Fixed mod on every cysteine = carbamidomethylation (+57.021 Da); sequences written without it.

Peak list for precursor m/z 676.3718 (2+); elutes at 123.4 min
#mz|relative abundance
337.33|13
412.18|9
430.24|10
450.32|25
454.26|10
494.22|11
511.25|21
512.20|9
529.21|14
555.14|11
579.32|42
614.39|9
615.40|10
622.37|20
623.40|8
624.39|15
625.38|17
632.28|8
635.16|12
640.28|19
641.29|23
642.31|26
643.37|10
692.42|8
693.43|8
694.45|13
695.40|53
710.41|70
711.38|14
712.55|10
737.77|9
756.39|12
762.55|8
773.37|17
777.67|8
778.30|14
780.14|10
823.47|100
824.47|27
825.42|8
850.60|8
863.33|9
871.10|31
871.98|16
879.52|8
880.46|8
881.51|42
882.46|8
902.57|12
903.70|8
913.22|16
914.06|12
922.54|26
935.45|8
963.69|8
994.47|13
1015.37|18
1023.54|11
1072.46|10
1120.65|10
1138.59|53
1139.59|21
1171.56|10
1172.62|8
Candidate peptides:
* NVDTVLMELGVR(+6) [near certain]
PTMs: a heavy SILAC label on R12
Theoretical neutral mass: 1350.7273 Da
Error: +1.3 ppm
Cleavages seen: 10 of 11
Source protein: Exocyst complex component 5 (EXOC5, O00471)
Protein positions: 598-609
Taxon: Homo sapiens
Neutral mass: 1350.729 Da
Ions assigned:
y(3)	337.33
b(4)-H2O	412.18
b(4)	430.24
y(4)	450.32
b(5)-H2O	511.25
b(5)	529.21
y(5)	579.32
b(6)-H2O	624.39
b(6)-NH3	625.38
b(6)	642.31
b(6)+i	643.37
y(6)	710.41
y(6)+i	711.38
b(7)-NH3	756.39
b(7)	773.37
y(7)	823.47
y(7)+i	824.47
y(8)	922.54
y(9)	1023.54
b(10)	1072.46
y(10)	1138.59
y(10)+i	1139.59
b(11)	1171.56
b(11)+i	1172.62

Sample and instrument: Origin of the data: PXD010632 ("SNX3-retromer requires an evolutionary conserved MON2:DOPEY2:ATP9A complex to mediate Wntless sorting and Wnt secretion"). organism=Homo sapiens. The sample: strain: RPE-1; material: cell lysate; extract: GFP nanotrap immunoprecipitation; silac channels: GFP (light), GFP-SNX3 (medium), GFP-SNX12 (heavy). Enzyme used for proteolysis: trypsin. MS2 spectra: CID, acquired on LTQ Orbitrap Velos. Fragment tolerance: 0.5 m/z.